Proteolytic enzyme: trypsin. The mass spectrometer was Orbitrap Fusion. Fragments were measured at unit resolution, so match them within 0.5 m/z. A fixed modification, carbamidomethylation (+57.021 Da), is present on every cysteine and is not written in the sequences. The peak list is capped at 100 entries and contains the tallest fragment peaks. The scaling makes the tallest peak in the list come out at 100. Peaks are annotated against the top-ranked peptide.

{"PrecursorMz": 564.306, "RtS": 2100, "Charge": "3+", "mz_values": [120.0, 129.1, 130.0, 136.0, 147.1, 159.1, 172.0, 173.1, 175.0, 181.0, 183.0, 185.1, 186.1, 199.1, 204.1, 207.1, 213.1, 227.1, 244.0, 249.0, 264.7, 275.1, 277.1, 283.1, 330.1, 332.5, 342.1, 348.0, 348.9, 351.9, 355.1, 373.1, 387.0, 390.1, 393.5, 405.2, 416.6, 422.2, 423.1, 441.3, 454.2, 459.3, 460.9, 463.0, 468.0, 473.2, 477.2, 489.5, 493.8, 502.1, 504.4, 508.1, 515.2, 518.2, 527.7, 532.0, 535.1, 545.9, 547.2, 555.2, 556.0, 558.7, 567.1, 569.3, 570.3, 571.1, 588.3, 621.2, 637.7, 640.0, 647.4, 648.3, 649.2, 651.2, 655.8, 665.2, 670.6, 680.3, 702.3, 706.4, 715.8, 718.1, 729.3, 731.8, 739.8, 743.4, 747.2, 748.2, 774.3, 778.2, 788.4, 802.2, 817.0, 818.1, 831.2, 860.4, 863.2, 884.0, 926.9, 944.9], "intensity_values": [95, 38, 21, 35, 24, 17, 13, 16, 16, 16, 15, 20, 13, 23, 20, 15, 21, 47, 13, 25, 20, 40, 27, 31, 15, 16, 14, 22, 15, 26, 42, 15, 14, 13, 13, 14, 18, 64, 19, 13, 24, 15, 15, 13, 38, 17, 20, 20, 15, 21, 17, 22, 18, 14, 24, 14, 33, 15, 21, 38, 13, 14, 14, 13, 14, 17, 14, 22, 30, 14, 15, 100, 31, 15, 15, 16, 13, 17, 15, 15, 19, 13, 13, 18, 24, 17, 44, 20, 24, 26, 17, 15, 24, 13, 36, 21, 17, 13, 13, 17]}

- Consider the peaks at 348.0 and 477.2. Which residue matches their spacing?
  Spacing 129.2 -> glutamate (E), residue mass 129.0.

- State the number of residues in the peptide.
  A total of 15 residues.

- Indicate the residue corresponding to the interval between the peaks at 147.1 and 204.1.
  Gap 57.0: glycine (G), residue mass 57.0.

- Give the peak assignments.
  147.1 → y1
204.1 → y2
275.1 → y3
422.2 → y4
535.1 → y5
648.3 → y6
747.2 → y7
860.4 → y8
277.1 → b2
348.0 → b3
477.2 → b4
831.2 → b7
249.0 → a2
120.0 → Imm-F
423.1 → y4 M+1
649.2 → y6 M+1
748.2 → y7 M+1

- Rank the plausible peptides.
  1. FEAEPEQLVLIFAGK [almost certain]